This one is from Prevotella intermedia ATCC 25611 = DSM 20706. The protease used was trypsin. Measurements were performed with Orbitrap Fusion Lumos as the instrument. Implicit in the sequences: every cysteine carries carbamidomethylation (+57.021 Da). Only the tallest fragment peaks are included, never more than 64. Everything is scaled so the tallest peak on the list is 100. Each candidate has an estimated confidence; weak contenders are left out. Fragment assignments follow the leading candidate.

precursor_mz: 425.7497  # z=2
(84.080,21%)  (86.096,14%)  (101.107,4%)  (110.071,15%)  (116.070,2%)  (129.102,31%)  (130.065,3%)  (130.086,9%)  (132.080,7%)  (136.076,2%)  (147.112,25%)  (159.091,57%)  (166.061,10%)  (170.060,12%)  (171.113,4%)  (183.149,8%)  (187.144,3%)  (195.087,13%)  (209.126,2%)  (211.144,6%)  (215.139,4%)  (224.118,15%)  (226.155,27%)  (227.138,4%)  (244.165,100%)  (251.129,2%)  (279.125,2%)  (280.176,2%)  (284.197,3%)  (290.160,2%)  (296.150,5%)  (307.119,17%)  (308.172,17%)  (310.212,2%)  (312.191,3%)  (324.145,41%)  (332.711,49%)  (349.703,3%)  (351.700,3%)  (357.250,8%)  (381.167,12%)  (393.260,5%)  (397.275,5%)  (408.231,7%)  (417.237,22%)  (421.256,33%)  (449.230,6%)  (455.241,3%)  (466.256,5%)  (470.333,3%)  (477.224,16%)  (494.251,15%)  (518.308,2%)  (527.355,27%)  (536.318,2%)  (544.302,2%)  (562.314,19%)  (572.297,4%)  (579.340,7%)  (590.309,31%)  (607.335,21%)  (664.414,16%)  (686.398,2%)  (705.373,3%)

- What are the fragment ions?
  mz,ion
147.112,y1 +K
244.165,y2 +P
357.250,y3 +L
470.333,y4 +L
527.355,y5 +G
664.414,y6 +H
332.711,y6++
324.145,b2 +WH
381.167,b3 +G
494.251,b4 +L
607.335,b5 +L
129.102,y1-H2O
130.086,y1-NH3
226.155,y2-H2O
227.138,y2-NH3
296.150,a2
466.256,a4
579.340,a5
417.237,prec-NH3++
171.113,GL internal
183.149,LP-CO internal
195.087,HG internal
211.144,LP internal
284.197,GLL internal
308.172,HGL internal
421.256,HGLL internal
84.080,K-NH3 immonium
86.096,L/I immonium
101.107,K immonium
110.071,H immonium
159.091,W immonium

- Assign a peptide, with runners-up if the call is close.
  WHGLLPK
Estimated confidence: high

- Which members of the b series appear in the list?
  b2, b3, b4 and b5.